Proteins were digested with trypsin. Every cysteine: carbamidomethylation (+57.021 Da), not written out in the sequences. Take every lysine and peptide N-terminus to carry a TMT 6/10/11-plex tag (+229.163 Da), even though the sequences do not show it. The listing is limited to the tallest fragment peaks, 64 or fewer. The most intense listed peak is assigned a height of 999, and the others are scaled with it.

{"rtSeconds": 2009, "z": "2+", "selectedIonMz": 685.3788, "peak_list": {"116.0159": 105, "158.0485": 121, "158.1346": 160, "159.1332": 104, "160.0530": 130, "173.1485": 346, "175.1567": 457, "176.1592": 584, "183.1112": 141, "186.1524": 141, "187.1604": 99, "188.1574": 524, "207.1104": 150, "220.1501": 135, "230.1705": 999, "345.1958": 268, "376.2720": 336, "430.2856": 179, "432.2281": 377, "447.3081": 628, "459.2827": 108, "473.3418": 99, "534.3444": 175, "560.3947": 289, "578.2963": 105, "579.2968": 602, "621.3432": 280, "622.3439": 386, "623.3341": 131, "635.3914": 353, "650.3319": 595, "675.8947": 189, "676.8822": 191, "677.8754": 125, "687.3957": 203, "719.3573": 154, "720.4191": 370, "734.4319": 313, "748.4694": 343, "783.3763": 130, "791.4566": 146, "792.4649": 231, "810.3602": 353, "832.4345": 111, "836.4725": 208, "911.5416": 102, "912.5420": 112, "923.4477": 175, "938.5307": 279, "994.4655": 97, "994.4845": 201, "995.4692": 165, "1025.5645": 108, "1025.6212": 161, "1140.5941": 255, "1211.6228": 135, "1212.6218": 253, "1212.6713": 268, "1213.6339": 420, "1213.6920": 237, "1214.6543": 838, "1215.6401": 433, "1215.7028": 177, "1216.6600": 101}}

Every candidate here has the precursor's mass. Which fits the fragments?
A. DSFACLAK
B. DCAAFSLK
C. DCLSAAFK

Candidate A, DSFACLAK. The number of matched b and y ions is 14 for A, 4 for B and 4 for C.

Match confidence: firm, 99%
Annotation:
230.1705,intact tag
345.1958,b_1
376.2720,y_1
430.2856,y_2-NH3
432.2281,b_2
447.3081,y_2
560.3947,y_3
579.2968,b_3
650.3319,b_4
720.4191,y_4
791.4566,y_5
810.3602,b_5
923.4477,b_6
938.5307,y_6
994.4845,b_7
1025.5645,y_7